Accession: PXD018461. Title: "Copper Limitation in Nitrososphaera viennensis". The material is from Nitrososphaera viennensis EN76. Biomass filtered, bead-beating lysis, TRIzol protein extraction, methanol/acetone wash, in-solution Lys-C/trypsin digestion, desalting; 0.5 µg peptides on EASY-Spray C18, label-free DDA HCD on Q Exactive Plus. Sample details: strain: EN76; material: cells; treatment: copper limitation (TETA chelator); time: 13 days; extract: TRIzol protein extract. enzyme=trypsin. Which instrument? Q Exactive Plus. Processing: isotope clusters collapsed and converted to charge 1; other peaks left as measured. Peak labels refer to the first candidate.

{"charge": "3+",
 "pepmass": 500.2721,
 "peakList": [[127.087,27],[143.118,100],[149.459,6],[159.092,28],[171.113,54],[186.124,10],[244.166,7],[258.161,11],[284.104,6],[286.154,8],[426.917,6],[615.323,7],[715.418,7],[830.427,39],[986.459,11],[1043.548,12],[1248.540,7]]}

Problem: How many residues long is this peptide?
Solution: It contains 13 residues.

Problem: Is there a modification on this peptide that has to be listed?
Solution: The answer is no.

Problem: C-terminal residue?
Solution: Lysine, written K.

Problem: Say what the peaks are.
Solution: a2 (143.118), b2 (171.113), y7 (830.427), immonium W (159.092), y9 (1043.548), int(VW-28) (258.161), int(VW) (286.154), y6 (715.418), y2 (244.166), y10^2+ (615.323)

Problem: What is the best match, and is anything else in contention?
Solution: AVVWNVDESRVPK (confidence 99%)

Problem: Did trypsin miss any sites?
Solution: 1 (after R10).

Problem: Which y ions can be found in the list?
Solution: y2, y6, y7, y9 and y10.

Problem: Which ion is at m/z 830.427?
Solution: The ion at m/z 830.427 is y7, corresponding to the last 7 residues (DESRVPK), charge 1+.